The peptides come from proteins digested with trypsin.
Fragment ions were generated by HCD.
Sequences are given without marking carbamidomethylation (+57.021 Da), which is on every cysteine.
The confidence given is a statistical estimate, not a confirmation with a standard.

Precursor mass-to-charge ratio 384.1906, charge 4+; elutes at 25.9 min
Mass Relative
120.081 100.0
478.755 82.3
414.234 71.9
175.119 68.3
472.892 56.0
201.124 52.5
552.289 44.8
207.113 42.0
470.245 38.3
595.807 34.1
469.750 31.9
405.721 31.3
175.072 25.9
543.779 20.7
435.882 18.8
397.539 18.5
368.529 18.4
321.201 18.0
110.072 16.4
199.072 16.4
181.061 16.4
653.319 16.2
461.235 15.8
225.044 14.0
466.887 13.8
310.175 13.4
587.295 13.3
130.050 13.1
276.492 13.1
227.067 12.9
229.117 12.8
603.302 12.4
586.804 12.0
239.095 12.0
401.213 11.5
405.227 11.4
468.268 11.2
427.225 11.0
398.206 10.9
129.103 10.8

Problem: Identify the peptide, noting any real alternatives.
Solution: {"VEDSFEGERPGRR": "99%"}

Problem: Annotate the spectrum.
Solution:
- immonium F, 120.081
- y1, 175.119
- a2, 201.124
- b2, 229.117
- y7+++, 276.492
- y5++, 321.201
- y9+++, 368.529
- y10+++, 397.539
- y7-H2O++, 405.227
- y7-NH3++, 405.721
- y7++, 414.234
- y11+++, 435.882
- y4-NH3, 468.268
- y8-H2O++, 469.750
- y8-NH3++, 470.245
- y8++, 478.755
- y9-NH3++, 543.779
- y9++, 552.289
- y10-H2O++, 586.804
- y10-NH3++, 587.295
- y10++, 595.807
- y11++, 653.319